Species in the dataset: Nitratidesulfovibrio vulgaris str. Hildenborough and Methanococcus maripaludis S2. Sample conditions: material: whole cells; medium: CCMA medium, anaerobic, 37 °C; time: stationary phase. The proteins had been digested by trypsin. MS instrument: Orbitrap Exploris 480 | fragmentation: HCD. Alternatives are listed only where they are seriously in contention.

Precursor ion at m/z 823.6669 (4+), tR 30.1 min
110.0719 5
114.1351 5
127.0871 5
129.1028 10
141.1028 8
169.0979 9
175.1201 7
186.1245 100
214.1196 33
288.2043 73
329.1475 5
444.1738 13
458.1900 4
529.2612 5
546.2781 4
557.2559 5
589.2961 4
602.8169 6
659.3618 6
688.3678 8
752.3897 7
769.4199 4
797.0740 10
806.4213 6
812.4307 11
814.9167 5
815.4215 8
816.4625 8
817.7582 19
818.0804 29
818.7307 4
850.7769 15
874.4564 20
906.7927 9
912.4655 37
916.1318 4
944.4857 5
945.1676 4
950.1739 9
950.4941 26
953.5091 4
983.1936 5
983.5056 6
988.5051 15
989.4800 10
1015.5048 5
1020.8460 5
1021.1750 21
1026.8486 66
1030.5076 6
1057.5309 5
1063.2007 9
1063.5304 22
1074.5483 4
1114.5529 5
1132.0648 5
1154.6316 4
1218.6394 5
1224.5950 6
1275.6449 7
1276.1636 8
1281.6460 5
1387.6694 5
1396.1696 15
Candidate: NVDDLNADEVNEIRKEIEQNHKVEGDLR
Estimated probability: 99%
Modifications: none
Chemical formula: C136H223N43O52
Error: +7.8 ppm
Explained intensity: 57%
Cleavages seen: 14 of 27
Source protein: Small ribosomal subunit protein uS13 (rpsM, Q72CF7)
Position in protein: 44-71
Protein's organism: Nitratidesulfovibrio vulgaris
Annotation: 186.1245 [a2], 288.2043 [y2], 1026.8486 [y26 3+], 912.4655 [y23 3+], 214.1196 [b2], 874.4564 [y22 3+], 988.5051 [y25 3+], 850.7769 [y21 3+], 444.1738 [b4], 812.4307 [y20 3+], 950.1739 [y24 3+], 688.3678 [y6], 816.4625 [y7], 175.1201 [y1], 1275.6449 [y21 2+], 110.0719 [immonium H], 557.2559 [b5], 329.1475 [b3], 529.2612 [a5], 458.1900 [int DDLN], 769.4199 [y19 3+], 589.2961 [y5], 953.5091 [y8]